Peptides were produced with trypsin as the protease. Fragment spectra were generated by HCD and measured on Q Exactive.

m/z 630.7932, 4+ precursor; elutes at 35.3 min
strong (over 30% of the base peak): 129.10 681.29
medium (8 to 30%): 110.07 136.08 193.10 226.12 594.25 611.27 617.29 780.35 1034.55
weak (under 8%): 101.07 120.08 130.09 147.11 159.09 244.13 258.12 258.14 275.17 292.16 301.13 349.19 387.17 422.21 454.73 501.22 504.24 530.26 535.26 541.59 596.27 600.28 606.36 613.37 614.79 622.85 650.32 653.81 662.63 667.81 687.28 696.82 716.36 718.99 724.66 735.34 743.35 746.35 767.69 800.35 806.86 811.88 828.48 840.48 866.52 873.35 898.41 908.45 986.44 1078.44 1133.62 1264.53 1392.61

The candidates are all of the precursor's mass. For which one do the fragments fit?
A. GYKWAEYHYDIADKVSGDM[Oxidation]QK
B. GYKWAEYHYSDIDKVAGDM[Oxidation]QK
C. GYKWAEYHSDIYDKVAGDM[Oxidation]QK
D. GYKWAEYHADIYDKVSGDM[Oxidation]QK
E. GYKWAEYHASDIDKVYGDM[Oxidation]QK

Option: D; peptide: GYKWAEYHADIYDKVSGDM[Oxidation]QK. Count of matched b and y ions: 18 for A, 14 for B, 14 for C, 21 for D and 13 for E.

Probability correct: 99%
Labelled peaks:
- 147.11: y1 +K
- 275.17: y2 +Q
- 422.21: y3 +M[Oxidation]
- 594.25: y5 +GD
- 681.29: y6 +S
- 780.35: y7 +V
- 908.45: y8 +K
- 454.73: y8^2
- 650.32: y11^2 +IYD
- 743.35: y13^2 +AD
- 811.88: y14^2 +H
- 541.59: y14^3
- 662.63: y17^3 +AEY
- 724.66: y18^3 +W
- 349.19: b3 +GYK
- 535.26: b4 +W
- 735.34: b6 +AE
- 898.41: b7 +Y
- 611.27: b10^2 +HAD
- 667.81: b11^2 +I
- 806.86: b13^2 +YD
- 129.10: y1-18
- 130.09: y1-17
- 258.14: y2-17
- 530.26: y5-64
- 617.29: y6-64
- 716.36: y7-64
- 193.10: a2
- 614.79: precursor-64^4
- 244.13: int. DK
- 258.12: int. WA
- 292.16: int. YK
- 301.13: int. YH
- 387.17: int. WAE
- 101.07: immonium Q
- 110.07: immonium H
- 136.08: immonium Y
- 159.09: immonium W